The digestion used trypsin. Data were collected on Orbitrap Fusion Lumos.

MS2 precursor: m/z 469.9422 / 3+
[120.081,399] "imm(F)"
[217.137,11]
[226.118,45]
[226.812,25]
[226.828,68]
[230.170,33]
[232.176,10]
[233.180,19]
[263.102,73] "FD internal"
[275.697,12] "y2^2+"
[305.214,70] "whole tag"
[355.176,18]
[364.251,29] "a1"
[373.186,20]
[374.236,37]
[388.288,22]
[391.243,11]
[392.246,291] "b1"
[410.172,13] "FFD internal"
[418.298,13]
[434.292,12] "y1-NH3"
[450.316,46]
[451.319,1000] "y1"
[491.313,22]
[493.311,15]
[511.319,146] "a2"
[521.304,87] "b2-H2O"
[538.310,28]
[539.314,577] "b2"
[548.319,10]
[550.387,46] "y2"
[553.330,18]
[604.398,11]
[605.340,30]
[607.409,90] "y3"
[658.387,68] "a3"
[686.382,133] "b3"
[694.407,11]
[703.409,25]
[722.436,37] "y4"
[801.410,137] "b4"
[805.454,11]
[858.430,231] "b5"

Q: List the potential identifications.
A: (+304.21)-SFFDGVK(+304.21)
How sure: 99%
Further peaks fit a co-eluting peptide: (+304.21)-SVITVGPYLR (3+), giving b2 491.31, y4 548.32, b3 604.40, y5 605.34, y7 805.45